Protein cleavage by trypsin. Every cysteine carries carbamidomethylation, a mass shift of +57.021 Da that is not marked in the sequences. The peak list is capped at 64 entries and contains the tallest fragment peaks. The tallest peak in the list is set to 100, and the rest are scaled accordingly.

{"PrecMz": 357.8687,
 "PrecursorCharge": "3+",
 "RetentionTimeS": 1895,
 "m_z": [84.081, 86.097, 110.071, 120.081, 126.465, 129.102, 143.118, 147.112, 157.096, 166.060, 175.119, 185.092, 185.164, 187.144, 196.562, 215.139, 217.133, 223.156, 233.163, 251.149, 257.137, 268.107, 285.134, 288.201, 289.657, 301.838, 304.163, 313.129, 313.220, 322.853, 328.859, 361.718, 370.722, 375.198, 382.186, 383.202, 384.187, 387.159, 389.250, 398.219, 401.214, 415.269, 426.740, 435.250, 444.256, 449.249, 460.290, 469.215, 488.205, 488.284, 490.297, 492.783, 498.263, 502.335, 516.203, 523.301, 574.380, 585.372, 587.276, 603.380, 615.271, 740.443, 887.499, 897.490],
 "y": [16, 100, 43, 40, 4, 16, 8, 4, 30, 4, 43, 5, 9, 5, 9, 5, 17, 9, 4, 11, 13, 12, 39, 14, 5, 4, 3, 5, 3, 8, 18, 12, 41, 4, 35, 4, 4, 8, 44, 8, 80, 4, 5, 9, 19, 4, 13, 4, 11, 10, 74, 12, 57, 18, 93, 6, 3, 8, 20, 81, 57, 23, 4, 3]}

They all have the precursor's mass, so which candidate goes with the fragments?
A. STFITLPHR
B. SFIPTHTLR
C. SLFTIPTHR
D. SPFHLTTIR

It's D: SPFHLTTIR.

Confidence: 99%
Peak annotations: 175.119 y1, 288.201 y2, 389.250 y3, 490.297 y4, 603.380 y5, 740.443 y6, 370.722 y6(2+), 887.499 y7, 444.256 y7(2+), 492.783 y8(2+), 328.859 y8(3+), 185.092 b2, 469.215 b4, 897.490 b8, 449.249 b8(2+), 585.372 y5-H2O, 361.718 y6-H2O(2+), 435.250 y7-H2O(2+), 157.096 a2, 304.163 a3, 187.144 internal LT-CO, 215.139 internal LT, 223.156 internal HL-CO, 251.149 internal HL, 257.137 internal FH-CO, 285.134 internal FH, 382.186 internal PFH, 398.219 internal FHL, 86.097 Imm-L/I, 110.071 Imm-H, 120.081 Imm-F